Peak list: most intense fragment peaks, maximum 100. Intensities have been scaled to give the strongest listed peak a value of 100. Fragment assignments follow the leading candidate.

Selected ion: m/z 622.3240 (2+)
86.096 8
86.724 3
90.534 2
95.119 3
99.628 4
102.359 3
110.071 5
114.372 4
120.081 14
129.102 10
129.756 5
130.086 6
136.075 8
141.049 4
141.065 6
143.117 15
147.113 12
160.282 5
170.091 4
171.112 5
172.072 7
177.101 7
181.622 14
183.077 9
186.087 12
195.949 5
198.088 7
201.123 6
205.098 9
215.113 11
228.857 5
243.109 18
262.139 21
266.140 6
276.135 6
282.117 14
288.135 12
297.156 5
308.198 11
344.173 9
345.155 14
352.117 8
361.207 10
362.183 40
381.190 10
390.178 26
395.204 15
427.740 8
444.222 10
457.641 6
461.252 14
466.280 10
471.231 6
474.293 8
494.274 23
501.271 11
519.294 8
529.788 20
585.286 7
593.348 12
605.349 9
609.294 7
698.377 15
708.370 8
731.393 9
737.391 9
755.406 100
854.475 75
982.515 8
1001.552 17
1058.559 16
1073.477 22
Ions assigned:
147.113	y1 +K
262.139	y2 +D
361.207	y3 +V
474.293	y4 +L
698.377	y6 +SH
755.406	y7 +G
854.475	y8 +V
427.740	y8^2+
1001.552	y9 +F
501.271	y9^2+
1058.559	y10 +G
529.788	y10^2+
186.087	b3 +GGA
243.109	b4 +G
390.178	b5 +F
982.515	b11
129.102	y1-H2O
130.086	y1-NH3
593.348	y5-H2O
737.391	y7-H2O
471.231	b6-H2O
215.113	a4
362.183	a5
177.101	GF-CO internal
205.098	GF internal
276.135	AGF internal
282.117	GSH internal
381.190	VGSH internal
395.204	GSHL internal
86.096	imm. L/I
110.071	imm. H
120.081	imm. F
Call: GGAGFVGSHLVDK
Confidence: confident, 99%
PTMs: none | Molecular formula: C55H86N16O17 | Theoretical neutral mass: 1242.6357 Da | Termini: one end was not made by the enzyme | Order taken from the database: G1-A3, S8-H9

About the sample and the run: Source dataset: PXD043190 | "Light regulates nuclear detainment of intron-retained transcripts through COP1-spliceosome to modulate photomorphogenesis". The sample is from Arabidopsis thaliana. Sample conditions: genotype: DCS2 overexpression (YFP tag); treatment: immunoprecipitation bait DCS2 (YFP tag). The protease here was trypsin. The fragmentation method was HCD, and the measurements were made on Orbitrap Fusion.